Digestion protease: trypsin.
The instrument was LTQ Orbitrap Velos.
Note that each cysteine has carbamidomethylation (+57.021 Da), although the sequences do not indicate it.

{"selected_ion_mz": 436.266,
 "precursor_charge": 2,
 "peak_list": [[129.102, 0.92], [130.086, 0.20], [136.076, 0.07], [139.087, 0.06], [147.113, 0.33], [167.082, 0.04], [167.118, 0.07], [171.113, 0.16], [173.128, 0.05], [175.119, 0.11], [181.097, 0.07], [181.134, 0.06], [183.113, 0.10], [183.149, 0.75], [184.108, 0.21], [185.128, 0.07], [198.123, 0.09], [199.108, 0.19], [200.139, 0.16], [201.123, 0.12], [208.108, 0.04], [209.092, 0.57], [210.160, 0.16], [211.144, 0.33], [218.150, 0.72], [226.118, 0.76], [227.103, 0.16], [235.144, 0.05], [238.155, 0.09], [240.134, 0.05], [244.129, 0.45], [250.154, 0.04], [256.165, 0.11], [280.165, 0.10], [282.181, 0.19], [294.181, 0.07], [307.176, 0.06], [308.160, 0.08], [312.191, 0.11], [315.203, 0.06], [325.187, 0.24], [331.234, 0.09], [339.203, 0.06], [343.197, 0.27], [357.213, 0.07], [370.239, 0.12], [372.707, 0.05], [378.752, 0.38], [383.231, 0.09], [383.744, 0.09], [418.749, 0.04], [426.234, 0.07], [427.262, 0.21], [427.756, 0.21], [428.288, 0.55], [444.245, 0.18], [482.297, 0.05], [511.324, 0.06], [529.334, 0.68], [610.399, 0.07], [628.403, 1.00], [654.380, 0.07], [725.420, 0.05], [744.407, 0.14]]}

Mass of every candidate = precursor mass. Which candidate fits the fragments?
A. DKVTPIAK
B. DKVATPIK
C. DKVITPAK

(A)
Matches (b and y ions) = 12 for A, 7 for B and 10 for C.

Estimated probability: 99%
What each peak is: 129.102 is y1-18; 130.086 is y1-17; 147.113 is y1; 171.113 is int. TP-28; 181.097 is int. TP-18; 183.149 is int. PI-28; 185.128 is int. IA; 199.108 is int. TP; 200.139 is y2-18; 201.123 is y2-17; 211.144 is int. PI; 218.150 is y2; 226.118 is b2-18; 227.103 is b2-17; 244.129 is b2; 256.165 is y5-18(2+); 282.181 is int. PIA; 294.181 is int. TPI-18; 312.191 is int. TPI; 315.203 is a3; 325.187 is b3-18; 331.234 is y3; 343.197 is b3; 370.239 is y7-17(2+); 378.752 is y7(2+); 383.231 is int. TPIA; 426.234 is b4-18; 427.262 is parent-18(2+); 427.756 is parent-17(2+); 428.288 is y4; 444.245 is b4; 511.324 is y5-18; 529.334 is y5; 628.403 is y6; 654.380 is b6; 725.420 is b7